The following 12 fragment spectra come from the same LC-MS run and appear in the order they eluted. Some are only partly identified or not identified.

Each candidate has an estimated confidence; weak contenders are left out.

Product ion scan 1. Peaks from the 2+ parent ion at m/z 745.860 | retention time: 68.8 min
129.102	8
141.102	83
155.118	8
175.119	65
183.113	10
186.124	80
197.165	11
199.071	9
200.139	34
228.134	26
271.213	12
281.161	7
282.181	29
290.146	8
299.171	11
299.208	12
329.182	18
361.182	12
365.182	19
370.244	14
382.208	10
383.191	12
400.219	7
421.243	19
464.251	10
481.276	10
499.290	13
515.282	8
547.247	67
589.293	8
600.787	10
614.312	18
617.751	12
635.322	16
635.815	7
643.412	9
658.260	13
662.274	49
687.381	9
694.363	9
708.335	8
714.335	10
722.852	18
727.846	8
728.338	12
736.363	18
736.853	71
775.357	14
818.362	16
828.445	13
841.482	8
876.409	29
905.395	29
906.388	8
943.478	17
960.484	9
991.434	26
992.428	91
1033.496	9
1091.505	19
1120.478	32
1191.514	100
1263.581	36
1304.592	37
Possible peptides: no reliable match

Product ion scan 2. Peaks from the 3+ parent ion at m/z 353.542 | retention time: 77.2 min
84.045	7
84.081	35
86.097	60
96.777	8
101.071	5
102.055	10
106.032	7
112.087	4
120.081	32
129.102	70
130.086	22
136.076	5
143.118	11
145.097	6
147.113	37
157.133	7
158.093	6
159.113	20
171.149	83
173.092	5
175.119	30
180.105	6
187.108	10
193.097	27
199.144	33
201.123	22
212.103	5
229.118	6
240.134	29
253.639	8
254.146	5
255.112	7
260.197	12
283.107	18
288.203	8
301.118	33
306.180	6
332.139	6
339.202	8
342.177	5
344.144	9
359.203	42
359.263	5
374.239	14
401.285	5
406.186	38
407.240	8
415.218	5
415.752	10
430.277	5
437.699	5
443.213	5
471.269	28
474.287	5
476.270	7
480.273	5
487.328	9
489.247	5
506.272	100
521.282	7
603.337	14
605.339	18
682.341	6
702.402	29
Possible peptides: none found

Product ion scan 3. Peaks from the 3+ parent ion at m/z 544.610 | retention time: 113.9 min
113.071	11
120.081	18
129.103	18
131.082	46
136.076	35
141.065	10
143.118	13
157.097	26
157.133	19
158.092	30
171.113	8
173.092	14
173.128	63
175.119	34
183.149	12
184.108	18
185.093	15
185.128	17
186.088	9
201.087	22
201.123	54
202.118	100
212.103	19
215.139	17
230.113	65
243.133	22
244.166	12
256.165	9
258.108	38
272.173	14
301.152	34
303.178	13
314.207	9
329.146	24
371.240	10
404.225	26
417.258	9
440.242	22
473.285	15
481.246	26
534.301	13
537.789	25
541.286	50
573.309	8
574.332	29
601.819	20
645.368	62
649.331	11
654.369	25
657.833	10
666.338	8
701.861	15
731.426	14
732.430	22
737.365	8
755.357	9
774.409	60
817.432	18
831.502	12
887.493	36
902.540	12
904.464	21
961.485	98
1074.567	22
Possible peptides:
1. (+57.02)-TAAEGAIGSYIHTGAR [likely, 70%]
2. another sequence or form [unlikely, 30%]
Peak labels:
- 131.082: a1
- 136.076: immonium Y
- 143.118: internal IG-28
- 157.133: internal AI-28
- 158.092: y1-17
- 171.113: internal IG
- 173.092: internal AE-28
- 175.119: y1
- 185.128: internal AI
- 201.087: internal AE
- 202.118: a2
- 212.103: b2-18
- 230.113: b2
- 258.108: internal AEG
- 301.152: b3
- 303.178: y3
- 329.146: internal AAEG
- 404.225: y4
- 481.246: y9(2+)
- 537.789: y10(2+)
- 541.286: y5
- 573.309: y11(2+)
- 601.819: y12(2+)
- 654.369: y6
- 666.338: y13(2+)
- 701.861: y14(2+)
- 817.432: y7
- 904.464: y8
- 961.485: y9
- 1074.567: y10

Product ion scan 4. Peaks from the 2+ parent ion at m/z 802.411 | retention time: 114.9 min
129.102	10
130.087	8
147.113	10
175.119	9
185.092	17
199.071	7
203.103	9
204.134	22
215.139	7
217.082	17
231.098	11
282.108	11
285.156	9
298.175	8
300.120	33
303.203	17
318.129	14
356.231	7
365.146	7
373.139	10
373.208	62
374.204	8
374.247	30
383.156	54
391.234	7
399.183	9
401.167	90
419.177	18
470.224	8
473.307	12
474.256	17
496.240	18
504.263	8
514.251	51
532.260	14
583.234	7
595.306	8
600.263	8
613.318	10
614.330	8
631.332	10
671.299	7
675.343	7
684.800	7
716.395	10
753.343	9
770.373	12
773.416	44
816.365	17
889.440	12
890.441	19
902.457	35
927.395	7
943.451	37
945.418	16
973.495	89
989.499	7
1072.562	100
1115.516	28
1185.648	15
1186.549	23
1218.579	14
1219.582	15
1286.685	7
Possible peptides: unknown

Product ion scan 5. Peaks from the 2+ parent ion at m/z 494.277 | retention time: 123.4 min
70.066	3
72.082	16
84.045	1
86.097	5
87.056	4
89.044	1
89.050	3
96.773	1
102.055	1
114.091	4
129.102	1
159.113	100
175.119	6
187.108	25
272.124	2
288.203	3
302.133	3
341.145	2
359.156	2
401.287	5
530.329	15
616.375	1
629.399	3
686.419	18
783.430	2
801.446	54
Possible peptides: none found

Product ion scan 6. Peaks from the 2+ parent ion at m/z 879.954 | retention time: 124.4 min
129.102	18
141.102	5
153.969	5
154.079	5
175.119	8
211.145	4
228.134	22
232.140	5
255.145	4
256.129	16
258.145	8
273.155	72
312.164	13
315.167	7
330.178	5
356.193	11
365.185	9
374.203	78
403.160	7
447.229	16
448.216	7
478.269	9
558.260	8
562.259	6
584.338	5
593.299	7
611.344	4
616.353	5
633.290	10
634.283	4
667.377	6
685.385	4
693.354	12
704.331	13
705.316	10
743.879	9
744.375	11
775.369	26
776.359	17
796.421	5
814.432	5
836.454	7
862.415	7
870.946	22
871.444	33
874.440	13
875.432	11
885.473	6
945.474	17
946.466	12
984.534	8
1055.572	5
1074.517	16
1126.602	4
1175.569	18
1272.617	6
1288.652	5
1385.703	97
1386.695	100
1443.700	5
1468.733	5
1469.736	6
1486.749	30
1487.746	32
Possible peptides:
1. (+57.02)-SKTPLTEAVAAADSQGR [possible, 40%]
2. SK(+57.02)TPLTEAVAAADSQGR [unlikely, 30%]
3. another sequence or form [unlikely, 30%]
Localization is not certain.
Peak labels (first sequence):
- 175.119: y1
- 211.145: internal PL
- 232.140: y2
- 255.145: b2-18
- 256.129: b2-17
- 273.155: b2
- 356.193: b3-18
- 374.203: b3
- 447.229: y4
- 562.259: y5
- 584.338: b5
- 611.344: internal PLTEAV
- 633.290: y6
- 667.377: b6-18
- 685.385: b6
- 693.354: y14(2+)
- 704.331: y7
- 743.879: y15(2+)
- 744.375: y15(2+)+i
- 775.369: y8
- 796.421: b7-18
- 814.432: b7
- 870.946: precursor-18(2+)
- 871.444: precursor-17(2+)
- 874.440: y9
- 885.473: b8
- 945.474: y10
- 984.534: b9
- 1055.572: b10
- 1074.517: y11
- 1126.602: b11
- 1175.569: y12
- 1288.652: y13
- 1385.703: y14
- 1386.695: y14+i
- 1468.733: y15-18
- 1469.736: y15-17
- 1486.749: y15
- 1487.746: y15+i

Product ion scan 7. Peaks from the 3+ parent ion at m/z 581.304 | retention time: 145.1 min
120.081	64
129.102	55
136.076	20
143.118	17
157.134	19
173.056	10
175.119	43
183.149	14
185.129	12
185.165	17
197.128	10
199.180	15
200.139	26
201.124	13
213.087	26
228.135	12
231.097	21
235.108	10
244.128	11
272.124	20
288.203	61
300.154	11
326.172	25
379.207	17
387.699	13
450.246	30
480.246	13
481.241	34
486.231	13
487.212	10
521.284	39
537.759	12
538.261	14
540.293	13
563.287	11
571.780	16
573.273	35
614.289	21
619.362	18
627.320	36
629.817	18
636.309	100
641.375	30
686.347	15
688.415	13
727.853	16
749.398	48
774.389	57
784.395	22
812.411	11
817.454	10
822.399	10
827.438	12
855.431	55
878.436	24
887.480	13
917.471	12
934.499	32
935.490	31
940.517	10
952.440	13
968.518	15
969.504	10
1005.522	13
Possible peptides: unassigned

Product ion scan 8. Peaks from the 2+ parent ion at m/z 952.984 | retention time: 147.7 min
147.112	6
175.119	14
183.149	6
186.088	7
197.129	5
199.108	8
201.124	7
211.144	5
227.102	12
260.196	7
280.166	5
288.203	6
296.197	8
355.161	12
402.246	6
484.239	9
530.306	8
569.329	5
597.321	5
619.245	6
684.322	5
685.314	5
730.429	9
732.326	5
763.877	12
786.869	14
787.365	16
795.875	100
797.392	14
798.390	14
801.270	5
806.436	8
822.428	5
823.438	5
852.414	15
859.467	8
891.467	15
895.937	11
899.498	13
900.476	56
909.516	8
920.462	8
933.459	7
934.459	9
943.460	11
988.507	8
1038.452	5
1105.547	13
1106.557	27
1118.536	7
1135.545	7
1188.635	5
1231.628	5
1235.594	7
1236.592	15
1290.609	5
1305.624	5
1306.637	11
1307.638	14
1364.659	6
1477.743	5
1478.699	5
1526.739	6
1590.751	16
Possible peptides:
1. LSIPEQTM(+15.99)EESLQNLR with an M+1 precursor [probable, 90%]
Peak labels:
- 175.119: y1
- 183.149: internal IP-28
- 199.108: internal PE-28
- 201.124: b2
- 211.144: internal IP
- 227.102: internal PE
- 288.203: y2
- 296.197: b3-18
- 355.161: internal PEQ
- 402.246: y3
- 530.306: y4
- 730.429: y6
- 763.877: y13-64(2+)
- 786.869: y13-18(2+)
- 787.365: y13-17(2+)
- 795.875: y13(2+)
- 852.414: y14(2+)
- 859.467: y7
- 895.937: y15(2+)
- 943.460: precursor-18(2+)
- 988.507: y8
- 1135.545: y9
- 1236.592: y10
- 1364.659: y11
- 1526.739: y13-64
- 1590.751: y13

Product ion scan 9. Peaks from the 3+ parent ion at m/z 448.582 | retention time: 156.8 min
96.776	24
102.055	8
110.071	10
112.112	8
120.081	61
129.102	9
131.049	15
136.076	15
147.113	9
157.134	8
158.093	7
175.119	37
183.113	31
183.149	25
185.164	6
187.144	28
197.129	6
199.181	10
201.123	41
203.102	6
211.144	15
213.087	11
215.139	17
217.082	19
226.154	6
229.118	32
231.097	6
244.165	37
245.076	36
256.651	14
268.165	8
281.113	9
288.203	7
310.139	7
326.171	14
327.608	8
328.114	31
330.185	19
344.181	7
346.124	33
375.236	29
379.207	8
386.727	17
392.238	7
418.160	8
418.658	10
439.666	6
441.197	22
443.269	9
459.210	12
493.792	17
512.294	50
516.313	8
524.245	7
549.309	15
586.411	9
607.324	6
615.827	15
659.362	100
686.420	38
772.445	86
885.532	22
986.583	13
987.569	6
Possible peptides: none found

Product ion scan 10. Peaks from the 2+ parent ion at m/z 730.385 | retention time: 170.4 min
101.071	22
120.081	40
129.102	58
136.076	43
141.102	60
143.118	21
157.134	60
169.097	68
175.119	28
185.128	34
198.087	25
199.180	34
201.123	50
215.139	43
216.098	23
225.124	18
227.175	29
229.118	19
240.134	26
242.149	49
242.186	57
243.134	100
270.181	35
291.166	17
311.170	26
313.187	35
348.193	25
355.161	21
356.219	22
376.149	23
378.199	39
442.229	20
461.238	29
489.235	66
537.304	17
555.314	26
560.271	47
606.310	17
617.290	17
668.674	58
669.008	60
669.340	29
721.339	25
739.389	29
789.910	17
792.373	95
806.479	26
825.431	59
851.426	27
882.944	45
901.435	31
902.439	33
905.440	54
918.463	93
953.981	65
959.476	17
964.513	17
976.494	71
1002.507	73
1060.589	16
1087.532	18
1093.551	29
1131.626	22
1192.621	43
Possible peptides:
1. LEIQALADD(+57.02)VTSK [possible, 40%]
2. LEIQALADDVTSK(+57.02) [unlikely, 5%]
3. another sequence or form [possible, 55%]
Localization is not certain.
Peak labels (first sequence):
- 101.071: immonium Q
- 129.102: y1-18
- 215.139: a2
- 225.124: b2-18
- 243.134: b2
- 313.187: internal IQA
- 356.219: b3
- 442.229: internal EIQA
- 537.304: b5-18
- 555.314: b5
- 606.310: y5
- 721.339: y6
- 792.373: y7
- 959.476: y9-17
- 976.494: y9
- 1087.532: y10-17

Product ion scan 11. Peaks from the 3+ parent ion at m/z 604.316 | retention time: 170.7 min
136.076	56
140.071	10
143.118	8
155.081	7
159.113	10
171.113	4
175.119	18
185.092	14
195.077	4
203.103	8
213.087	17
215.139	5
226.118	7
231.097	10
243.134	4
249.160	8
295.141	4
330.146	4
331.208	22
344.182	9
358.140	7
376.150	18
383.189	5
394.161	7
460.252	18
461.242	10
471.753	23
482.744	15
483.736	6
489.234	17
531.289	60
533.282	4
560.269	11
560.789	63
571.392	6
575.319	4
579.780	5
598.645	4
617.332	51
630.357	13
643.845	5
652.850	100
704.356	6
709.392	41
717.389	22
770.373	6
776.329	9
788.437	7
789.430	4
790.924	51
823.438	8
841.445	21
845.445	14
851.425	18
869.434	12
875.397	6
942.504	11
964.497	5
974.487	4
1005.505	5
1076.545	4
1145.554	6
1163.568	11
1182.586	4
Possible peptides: none found

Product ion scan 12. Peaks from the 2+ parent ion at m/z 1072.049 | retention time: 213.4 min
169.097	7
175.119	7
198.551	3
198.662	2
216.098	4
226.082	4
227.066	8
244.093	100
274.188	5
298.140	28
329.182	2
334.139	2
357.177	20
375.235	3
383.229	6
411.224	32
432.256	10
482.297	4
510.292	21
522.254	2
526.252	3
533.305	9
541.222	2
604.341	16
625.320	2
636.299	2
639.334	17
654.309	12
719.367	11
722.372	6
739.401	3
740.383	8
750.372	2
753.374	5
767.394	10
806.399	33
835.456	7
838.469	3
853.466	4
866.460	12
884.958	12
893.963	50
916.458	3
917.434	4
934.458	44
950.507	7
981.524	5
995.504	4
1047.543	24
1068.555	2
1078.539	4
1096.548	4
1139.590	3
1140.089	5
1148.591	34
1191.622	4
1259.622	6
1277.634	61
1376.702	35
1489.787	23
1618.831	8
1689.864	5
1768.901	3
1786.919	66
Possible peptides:
1. FWQTRSLAGTD(+14.02)LQISSYR [unlikely, 30%]
2. another sequence or form [likely, 70%]
Peak labels:
- 175.119: y1
- 329.182: internal QIS
- 625.320: y5
- 719.367: b5
- 806.399: b6
- 866.460: y7
- 995.504: y8
- 1047.543: b9
- 1078.539: y9-18
- 1096.548: y9
- 1148.591: b10
- 1259.622: b11-18
- 1277.634: b11

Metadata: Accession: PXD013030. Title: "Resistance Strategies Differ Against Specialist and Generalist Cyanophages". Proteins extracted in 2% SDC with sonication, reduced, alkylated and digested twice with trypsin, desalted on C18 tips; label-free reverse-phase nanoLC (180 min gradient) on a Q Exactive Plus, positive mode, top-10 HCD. Experimental condition: organism: Synechococcus; treatment: cyanophage infection. The digesting enzyme was trypsin. Peptide fragmentation: HCD.